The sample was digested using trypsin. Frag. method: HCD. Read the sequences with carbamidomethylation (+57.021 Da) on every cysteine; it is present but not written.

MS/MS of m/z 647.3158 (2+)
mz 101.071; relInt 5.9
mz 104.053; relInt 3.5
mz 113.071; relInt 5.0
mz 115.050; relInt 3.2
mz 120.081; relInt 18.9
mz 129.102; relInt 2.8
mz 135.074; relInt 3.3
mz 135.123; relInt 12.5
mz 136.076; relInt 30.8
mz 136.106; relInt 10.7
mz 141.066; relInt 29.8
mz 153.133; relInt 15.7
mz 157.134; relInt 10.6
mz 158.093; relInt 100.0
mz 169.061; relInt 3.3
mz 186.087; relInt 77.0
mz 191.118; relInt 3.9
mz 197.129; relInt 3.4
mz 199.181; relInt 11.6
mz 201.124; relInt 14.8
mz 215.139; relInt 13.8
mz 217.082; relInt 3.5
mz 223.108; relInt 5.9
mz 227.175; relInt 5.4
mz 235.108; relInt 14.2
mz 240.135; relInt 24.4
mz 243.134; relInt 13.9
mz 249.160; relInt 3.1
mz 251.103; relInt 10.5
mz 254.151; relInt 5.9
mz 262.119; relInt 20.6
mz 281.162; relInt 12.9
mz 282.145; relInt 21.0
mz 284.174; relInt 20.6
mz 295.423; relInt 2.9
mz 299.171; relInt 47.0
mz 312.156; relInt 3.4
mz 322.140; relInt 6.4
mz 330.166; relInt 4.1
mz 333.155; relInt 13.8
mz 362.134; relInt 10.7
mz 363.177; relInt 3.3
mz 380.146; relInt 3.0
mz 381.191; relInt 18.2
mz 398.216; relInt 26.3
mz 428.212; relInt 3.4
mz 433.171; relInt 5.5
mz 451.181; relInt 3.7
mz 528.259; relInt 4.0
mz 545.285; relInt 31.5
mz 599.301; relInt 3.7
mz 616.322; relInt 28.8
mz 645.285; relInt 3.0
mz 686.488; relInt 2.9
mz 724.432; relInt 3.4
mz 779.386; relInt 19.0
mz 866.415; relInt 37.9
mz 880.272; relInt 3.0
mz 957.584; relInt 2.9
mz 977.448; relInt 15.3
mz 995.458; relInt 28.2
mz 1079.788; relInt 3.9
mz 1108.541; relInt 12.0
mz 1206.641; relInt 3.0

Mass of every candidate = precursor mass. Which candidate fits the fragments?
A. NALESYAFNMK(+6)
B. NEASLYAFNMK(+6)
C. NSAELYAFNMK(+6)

The answer is NALESYAFNMK(+6), option A. Matched b and y ions per candidate: 12 for A, 6 for B and 6 for C.

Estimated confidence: near certain, 99%
Fragment ions: 104.053 [immonium M] | 120.081 [immonium F] | 135.123 [y1-H2O] | 136.076 [immonium Y] | 136.106 [y1-NH3] | 153.133 [y1] | 158.093 [a2] | 169.061 [b2-NH3] | 186.087 [b2] | 215.139 [LE-CO internal] | 217.082 [ES internal] | 223.108 [SY-CO internal] | 235.108 [YA internal] | 243.134 [LE internal] | 251.103 [SY internal] | 262.119 [FN internal] | 281.162 [b3-H2O] | 282.145 [b3-NH3] | 284.174 [y2] | 299.171 [b3] | 312.156 [LES-H2O internal] | 322.140 [SYA internal] | 330.166 [LES internal] | 333.155 [AFN internal] | 362.134 [ESY-H2O internal] | 380.146 [ESY internal] | 381.191 [y3-NH3] | 398.216 [y3] | 428.212 [b4] | 451.181 [ESYA internal] | 528.259 [y4-NH3] | 545.285 [y4] | 599.301 [y5-NH3] | 616.322 [y5] | 779.386 [y6] | 866.415 [y7] | 977.448 [y8-H2O] | 995.458 [y8] | 1108.541 [y9]